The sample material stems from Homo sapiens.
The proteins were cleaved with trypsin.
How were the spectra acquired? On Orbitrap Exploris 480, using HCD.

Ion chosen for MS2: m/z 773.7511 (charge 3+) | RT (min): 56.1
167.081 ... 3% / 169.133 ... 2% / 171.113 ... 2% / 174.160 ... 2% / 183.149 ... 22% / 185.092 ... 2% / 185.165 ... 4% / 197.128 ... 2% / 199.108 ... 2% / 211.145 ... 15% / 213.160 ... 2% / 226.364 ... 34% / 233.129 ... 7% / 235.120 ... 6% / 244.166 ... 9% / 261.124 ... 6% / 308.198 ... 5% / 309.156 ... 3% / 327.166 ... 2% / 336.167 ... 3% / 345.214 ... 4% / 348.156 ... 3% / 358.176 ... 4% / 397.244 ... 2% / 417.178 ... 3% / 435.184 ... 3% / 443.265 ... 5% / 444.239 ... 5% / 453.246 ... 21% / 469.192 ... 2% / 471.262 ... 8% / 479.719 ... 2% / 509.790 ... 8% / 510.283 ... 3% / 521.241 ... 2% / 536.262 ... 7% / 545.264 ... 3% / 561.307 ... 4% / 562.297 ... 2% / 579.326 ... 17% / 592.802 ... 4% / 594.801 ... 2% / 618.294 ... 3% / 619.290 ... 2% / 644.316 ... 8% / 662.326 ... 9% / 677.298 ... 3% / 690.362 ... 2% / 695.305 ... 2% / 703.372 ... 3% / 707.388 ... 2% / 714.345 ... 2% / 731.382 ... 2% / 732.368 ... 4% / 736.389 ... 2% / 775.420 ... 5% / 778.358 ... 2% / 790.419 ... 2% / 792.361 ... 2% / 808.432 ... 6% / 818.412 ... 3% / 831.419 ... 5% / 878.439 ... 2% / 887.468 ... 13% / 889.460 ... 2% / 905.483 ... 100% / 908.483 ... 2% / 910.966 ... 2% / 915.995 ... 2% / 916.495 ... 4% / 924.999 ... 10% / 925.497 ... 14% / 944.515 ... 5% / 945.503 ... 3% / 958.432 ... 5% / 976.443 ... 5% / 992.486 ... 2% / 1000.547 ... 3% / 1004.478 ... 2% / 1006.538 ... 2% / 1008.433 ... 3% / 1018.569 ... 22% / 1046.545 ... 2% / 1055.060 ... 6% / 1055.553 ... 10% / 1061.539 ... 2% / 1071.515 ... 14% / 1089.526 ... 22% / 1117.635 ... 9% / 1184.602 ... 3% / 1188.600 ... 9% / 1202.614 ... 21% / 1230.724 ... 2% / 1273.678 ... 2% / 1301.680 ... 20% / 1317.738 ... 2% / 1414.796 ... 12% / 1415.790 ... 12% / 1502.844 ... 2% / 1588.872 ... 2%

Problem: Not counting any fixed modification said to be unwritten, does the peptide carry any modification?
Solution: No, none to report.

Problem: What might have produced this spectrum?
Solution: LPPYPYSSPSLVLPTQPHTPK (98%)

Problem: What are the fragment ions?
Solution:
* 167.081 = internal SP-H2O
* 171.113 = internal PT-CO
* 183.149 = a2+
* 185.092 = internal SP
* 185.165 = internal LV-CO
* 199.108 = internal PT
* 211.145 = b2+
* 213.160 = internal LV
* 233.129 = y4-NH3++
* 235.120 = internal PH
* 244.166 = y2+
* 261.124 = internal PY
* 308.198 = b3+
* 309.156 = internal PTQ-H2O
* 327.166 = internal PTQ
* 336.167 = internal PHT
* 345.214 = y3+
* 348.156 = internal PYS
* 358.176 = internal PPY
* 397.244 = internal PSLV
* 443.265 = a4+
* 444.239 = y8-H2O++
* 453.246 = y8++
* 471.262 = b4+
* 509.790 = y9++
* 521.241 = internal PYPY
* 562.297 = y5-NH3+
* 579.326 = y5+
* 618.294 = internal PPYPY
* 662.326 = internal PTQPHT
* 690.362 = y6-NH3+
* 695.305 = internal PYPYSS
* 707.388 = y6+
* 731.382 = b6+
* 790.419 = y7-H2O+
* 808.432 = y7+
* 818.412 = b7+
* 887.468 = y8-H2O+
* 905.483 = y8+
* 915.995 = y17-H2O++
* 916.495 = y17-NH3++
* 924.999 = y17++
* 925.497 = y17++ iso1
* 1006.538 = y18++
* 1018.569 = y9+
* 1046.545 = y19-NH3++
* 1055.060 = y19++
* 1055.553 = y19++ iso1
* 1061.539 = a10+
* 1071.515 = b10-H2O+
* 1089.526 = b10+
* 1117.635 = y10+
* 1184.602 = b11-H2O+
* 1202.614 = b11+
* 1230.724 = y11+
* 1273.678 = a12+
* 1301.680 = b12+
* 1414.796 = y13+
* 1415.790 = y13+ iso1
* 1588.872 = y15+

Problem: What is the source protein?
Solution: CREB-regulated transcription coactivator 2 (CRTC2, Q53ET0), residues 483 to 503.

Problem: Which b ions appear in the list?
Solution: b2, b3, b4, b6, b7, b10, b11 and b12.